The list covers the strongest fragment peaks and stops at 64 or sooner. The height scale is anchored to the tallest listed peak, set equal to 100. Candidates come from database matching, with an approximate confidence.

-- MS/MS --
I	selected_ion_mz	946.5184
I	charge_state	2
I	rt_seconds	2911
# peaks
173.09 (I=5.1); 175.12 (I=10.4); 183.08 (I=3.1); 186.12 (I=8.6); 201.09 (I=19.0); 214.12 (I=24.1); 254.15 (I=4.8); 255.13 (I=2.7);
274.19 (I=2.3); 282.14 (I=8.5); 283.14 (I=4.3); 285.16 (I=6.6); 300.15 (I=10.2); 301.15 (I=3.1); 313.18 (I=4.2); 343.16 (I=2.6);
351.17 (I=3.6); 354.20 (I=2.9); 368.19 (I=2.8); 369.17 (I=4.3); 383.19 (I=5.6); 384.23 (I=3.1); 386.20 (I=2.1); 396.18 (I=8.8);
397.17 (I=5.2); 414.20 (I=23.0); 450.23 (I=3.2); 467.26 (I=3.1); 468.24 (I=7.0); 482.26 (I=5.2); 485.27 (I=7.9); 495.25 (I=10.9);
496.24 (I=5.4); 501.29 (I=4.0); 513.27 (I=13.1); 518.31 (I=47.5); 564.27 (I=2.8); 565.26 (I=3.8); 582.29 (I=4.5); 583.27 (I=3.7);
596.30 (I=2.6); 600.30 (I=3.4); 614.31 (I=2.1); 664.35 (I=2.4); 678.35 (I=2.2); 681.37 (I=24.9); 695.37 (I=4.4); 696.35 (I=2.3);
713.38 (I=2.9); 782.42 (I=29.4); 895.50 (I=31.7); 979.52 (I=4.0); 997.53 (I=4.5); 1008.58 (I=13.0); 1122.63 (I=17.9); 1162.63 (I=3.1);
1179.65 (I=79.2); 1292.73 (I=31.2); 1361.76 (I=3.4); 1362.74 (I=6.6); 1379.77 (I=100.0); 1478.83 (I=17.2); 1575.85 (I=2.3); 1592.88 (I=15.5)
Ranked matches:
- EAVNVSLGNLLTYPFVR (0.99)
Elemental formula: C87H138N22O25 | Calculated mass: 1891.0203 Da | Precursor mass error: +1.0 ppm | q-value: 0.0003 | Measured neutral mass: 1891.022 Da | Order not shown by the fragments: E1-A2, P14-F15
Peaks accounted for: y12 1379.77; y10 1179.65; y4 518.31; y7 895.50; y11 1292.73; y6 782.42; y5 681.37; int(VN) 214.12; b4 414.20; b2 201.09; y9 1122.63; y13 1478.83; y14 1592.88; b5 513.27; y8 1008.58; b5-18 495.25; y1 175.12; b3 300.15; b4-18 396.18; int(VN-28) 186.12; b3-18 282.14; a5 485.27; y12-17 1362.74; int(AVN) 285.16; b5-17 496.24; b4-17 397.17; a2 173.09; b6-18 582.29; b10 997.53; b7-18 695.37; int(NVS-18) 283.14; int(VNV) 313.18; b10-18 979.52; b6-17 583.27; b6 600.30; y12-18 1361.76; b2-18 183.08; int(NVS) 301.15; y10-17 1162.63; b7 713.38; y5-17 664.35; y2 274.19; b7-17 696.35; y14-17 1575.85; a4 386.20

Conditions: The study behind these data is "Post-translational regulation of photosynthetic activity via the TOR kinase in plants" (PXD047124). This sample is of Nicotiana benthamiana origin. The study asks how TOR kinase regulates the chloroplast ppGpp synthase RSH3. Proteomic runs in Nicotiana benthamiana leaves test proximity labelling of proteins by TurboID-LST8 against a TurboID-YFP control (with or without co-expressed RSH3-GFP, 30 min or 2 h biotin). They also map phosphosites on immunoprecipitated RSH3 N-terminal region-GFP after TOR inhibition with AZD-8055 or a mock control. Agroinfiltrated leaves; biotin-labelled proteins enriched on streptavidin beads, or GFP-fusions immunoprecipitated with anti-GFP nanobody beads; on-bead or S-trap trypsin digestion; C18 nanoLC, Q Exactive Plus positive mode, top-10 DDA. The sample: material: leaf; treatment: biotin labelling; time: 30 min; extract: streptavidin enrichment of biotinylated proteins. Protein digestion was performed with trypsin. For these spectra the fragmentation method was HCD.